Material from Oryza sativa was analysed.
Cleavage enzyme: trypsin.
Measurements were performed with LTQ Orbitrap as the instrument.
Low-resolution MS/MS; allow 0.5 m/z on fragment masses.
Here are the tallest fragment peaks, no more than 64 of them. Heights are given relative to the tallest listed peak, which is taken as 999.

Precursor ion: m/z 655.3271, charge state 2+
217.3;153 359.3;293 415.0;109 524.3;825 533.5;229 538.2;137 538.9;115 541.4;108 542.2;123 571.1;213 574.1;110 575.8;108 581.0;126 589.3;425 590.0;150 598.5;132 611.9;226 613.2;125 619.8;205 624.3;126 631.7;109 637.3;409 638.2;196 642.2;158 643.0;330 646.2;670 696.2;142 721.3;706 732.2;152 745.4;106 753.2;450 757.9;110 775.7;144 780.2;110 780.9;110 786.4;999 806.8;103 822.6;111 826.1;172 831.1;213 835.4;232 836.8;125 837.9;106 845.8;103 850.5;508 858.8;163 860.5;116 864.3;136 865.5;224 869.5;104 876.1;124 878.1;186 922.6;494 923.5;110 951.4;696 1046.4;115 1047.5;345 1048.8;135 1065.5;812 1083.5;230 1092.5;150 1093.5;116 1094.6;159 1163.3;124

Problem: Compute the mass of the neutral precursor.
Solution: By the relation M = (m/z − 1.00728) × 2, M is 1308.640 Da.

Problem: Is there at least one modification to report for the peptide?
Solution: No, there is none to report.

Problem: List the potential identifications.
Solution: MLNTEFNEIAK
Confidence: 0.99

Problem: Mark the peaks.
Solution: 721.3 y6, 850.5 y7 +E, 951.4 y8 +T, 1065.5 y9 +N, 590.0 y10^2 +L, 359.3 b3 +MLN, 589.3 b5 +TE, 1092.5 b9, 646.2 precursor-H2O^2, 1093.5 b9 M+1

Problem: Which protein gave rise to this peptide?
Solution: GST C-terminal domain-containing protein (OsJ_06467, B9F5B9), residues 190 to 200; number of other genes with the same peptide: 1.

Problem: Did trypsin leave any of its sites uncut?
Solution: No site was missed.

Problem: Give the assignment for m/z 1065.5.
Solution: You are looking at y9 at m/z 1065.5, which corresponds to the last 9 residues (NTEFNEIAK), charge 1+.

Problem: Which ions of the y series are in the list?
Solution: y6, y7, y8, y9 and y10.